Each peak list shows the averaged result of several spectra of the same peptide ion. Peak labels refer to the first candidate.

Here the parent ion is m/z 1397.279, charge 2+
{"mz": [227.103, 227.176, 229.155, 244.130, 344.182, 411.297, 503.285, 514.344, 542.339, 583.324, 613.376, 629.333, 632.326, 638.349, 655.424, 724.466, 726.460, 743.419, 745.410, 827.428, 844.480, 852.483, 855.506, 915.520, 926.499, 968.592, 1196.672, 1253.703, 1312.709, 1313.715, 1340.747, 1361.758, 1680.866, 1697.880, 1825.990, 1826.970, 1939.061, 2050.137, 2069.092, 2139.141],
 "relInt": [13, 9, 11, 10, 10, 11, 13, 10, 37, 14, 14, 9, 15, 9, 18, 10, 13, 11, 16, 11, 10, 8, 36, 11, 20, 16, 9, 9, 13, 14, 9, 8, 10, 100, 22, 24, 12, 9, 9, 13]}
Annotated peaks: 227.10 int. PE | 227.18 b(2) | 503.29 y(4) | 514.34 a(5) | 542.34 b(5) | 632.33 y(5) | 655.42 b(6) | 726.46 b(7) | 745.41 y(6) | 844.48 y(7) | 855.51 b(8) | 915.52 y(8) | 968.59 b(9) | 1253.70 y(12) | 1340.75 y(13) | 1680.87 y(16)-NH3 | 1697.88 y(16) | 1825.99 y(17) | 1826.97 y(17) M+1 | 1939.06 y(18) | 2139.14 y(20)
Possible identities: {"LLMALIAELKPEMSGPALAVIENLEK": "99%"}
Calculated monoisotopic mass: 2792.5432 Da
Explained intensity: 66%
Backbone bonds with an ion: 14 of 25
Source protein: Protein FdhE (fdhE, P13024)
Residues: 106-131
Organism: Escherichia coli
Stretches of unproven order: M3-L5, P11-M13, G15-L18, N23-K26

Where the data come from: Species: Escherichia coli. Fragmented by HCD.